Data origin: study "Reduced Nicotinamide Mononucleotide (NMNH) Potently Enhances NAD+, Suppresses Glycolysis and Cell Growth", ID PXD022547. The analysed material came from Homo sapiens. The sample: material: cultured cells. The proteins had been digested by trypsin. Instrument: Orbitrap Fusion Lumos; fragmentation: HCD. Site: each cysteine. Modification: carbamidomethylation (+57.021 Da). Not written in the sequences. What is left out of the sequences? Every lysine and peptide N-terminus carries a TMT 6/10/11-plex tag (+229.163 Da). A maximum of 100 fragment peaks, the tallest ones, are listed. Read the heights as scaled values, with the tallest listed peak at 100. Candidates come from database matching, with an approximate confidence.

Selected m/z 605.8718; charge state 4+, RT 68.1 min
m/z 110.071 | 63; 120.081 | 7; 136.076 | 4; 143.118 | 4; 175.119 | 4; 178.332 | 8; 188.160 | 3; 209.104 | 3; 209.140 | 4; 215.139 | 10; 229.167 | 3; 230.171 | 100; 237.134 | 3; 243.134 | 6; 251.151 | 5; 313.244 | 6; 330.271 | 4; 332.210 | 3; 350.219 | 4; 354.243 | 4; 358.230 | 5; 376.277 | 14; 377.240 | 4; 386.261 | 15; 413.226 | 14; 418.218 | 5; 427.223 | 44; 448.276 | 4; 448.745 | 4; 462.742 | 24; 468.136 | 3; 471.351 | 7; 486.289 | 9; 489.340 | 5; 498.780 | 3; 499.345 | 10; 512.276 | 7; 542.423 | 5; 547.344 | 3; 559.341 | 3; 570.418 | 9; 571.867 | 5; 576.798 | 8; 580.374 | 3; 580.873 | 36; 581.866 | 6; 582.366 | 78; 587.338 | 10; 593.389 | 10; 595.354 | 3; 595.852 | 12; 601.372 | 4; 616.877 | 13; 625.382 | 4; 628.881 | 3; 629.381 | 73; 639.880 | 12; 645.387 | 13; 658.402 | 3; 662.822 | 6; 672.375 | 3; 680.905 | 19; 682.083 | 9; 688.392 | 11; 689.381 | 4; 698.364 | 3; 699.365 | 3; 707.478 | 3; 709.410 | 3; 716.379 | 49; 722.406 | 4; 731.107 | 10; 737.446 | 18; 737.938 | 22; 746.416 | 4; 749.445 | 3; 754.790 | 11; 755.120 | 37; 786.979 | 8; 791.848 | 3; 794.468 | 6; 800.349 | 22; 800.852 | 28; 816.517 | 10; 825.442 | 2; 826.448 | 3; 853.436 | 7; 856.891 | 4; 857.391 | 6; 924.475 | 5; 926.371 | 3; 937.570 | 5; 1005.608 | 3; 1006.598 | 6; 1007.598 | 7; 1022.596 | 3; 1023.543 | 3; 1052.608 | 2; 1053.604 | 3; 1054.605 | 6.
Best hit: FAVGIVIGRN(+0.98)GEMIKK (prob. 0.99)
Modified residues: deamidation on N10; Calculated mass: 2419.4594 Da; Precursor mass error: -0.5 ppm; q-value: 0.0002; Neutral mass: 2419.458 Da; Order not shown by the fragments: G4-V6, I7-R9, G11-E12, M13-K15
Annotation: 120.081 -> immonium F, 230.171 -> cleaved tag, 376.277 -> y(1), 377.240 -> b(1), 448.276 -> b(2), 547.344 -> b(3), 571.867 -> b(9)++, 582.366 -> y(6)++, 601.372 -> precursor-H2O++++, 625.382 -> y(13)+++, 629.381 -> b(10)++, 639.880 -> y(7)++, 658.402 -> y(14)+++, 682.083 -> y(15)+++, 709.410 -> y(8)-NH3++, 722.406 -> b(12)++, 794.468 -> y(10)-NH3++, 816.517 -> b(6), 937.570 -> y(13)++